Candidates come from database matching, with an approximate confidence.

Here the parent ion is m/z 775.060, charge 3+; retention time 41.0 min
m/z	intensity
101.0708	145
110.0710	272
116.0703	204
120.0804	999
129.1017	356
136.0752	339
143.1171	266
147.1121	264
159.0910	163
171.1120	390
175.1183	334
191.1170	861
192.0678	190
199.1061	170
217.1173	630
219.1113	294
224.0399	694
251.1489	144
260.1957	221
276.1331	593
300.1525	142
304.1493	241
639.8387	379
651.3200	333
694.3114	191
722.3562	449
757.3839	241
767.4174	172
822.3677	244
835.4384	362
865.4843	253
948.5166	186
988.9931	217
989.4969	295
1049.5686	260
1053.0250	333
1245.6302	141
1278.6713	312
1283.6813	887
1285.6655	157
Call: AFGAGAEADHLPHTLLAGNAFSR (99%)
Chemical formula: C103H155N31O31
Explained intensity: 52%
Cleavages seen: 11 of 22
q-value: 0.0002
Precursor neutral mass: 2322.158 Da
Assignments:
immonium H 110.07
immonium F 120.08
y1 175.12
a2 191.12
b2 219.11
int(HL) 251.15
b3 276.13
y6 651.32
y7 722.36
y14++ 767.42
y8 835.44
y9 948.52
y19++ 988.99
y19++ isotope 989.50
y10 1049.57
y21++ 1053.03
y12 1283.68

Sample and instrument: enzyme=trypsin. Mass spectrometer: Q Exactive HF.